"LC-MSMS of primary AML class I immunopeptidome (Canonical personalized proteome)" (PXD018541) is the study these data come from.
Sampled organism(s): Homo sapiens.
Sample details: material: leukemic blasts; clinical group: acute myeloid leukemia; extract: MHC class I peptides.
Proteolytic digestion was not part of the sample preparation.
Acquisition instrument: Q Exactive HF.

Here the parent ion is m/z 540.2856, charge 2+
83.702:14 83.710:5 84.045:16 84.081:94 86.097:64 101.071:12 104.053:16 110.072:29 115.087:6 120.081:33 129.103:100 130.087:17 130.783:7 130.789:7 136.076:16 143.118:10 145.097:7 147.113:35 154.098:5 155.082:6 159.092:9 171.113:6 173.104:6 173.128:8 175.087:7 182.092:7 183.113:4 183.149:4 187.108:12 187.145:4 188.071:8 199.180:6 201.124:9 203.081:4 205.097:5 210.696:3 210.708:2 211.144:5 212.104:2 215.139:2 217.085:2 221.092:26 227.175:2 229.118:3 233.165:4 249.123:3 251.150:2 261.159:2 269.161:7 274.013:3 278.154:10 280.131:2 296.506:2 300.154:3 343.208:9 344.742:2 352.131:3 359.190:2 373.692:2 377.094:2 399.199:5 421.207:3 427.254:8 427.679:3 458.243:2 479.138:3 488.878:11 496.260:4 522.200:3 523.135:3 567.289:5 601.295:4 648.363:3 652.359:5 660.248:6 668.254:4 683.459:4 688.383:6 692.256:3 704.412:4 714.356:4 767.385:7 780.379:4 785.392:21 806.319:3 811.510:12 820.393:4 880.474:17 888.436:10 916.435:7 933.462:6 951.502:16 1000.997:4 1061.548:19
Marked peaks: 84.045 (imm Q-NH3), 84.081 (imm K-NH3), 86.097 (imm L/I), 101.071 (a1), 104.053 (imm M), 120.081 (imm F), 129.103 (y1-H2O), 130.087 (y1-NH3), 147.113 (y1), 182.092 (b2-H2O), 278.154 (y2), 300.154 (internal ALD), 496.260 (y4), 567.289 (b5-NH3), 652.359 (y5), 714.356 (b6-NH3), 767.385 (y6), 785.392 (b7-NH3), 880.474 (y7), 916.435 (b8-NH3), 933.462 (b8), 951.502 (y8)
Proposed peptide: QALDRFAMK
Conf.: 0.99
Calculated monoisotopic mass: 1078.5593 Da
Precursor error: -2.5 ppm
Cleavages seen: 7 of 8
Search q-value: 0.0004
Stretches of unproven order: F6-A7